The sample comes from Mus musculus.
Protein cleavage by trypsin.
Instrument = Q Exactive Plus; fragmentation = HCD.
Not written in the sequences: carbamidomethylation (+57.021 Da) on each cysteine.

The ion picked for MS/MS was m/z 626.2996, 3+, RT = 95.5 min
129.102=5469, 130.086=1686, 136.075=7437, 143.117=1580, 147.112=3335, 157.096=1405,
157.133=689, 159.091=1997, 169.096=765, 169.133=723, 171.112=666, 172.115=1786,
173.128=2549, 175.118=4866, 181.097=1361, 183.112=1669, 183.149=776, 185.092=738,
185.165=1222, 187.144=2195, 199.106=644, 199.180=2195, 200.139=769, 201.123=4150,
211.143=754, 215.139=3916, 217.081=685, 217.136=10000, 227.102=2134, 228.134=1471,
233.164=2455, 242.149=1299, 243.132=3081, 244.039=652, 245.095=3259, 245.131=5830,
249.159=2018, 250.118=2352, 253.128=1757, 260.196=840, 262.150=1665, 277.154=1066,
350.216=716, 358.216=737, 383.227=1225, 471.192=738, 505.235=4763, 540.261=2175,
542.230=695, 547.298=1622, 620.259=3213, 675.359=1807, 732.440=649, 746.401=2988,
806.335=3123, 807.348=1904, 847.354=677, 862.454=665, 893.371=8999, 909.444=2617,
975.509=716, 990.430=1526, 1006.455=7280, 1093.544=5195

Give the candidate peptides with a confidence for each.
{"LEAPEPM(+15.99)PSYAQMLQR": "99%"}

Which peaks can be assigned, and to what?
136.075 imm Y, 175.118 y1+, 215.139 a2+, 243.132 b2+, 471.192 internal PEPM(+15.99), 540.261 b5+, 547.298 y4+, 675.359 y5+, 746.401 y6+, 909.444 y7+, 1093.544 y9+

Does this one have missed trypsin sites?
It has none.

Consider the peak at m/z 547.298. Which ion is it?
That peak, m/z 547.298, is y4+: the last 4 residues (MLQR), charge 1+.

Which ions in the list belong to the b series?
b2 and b5.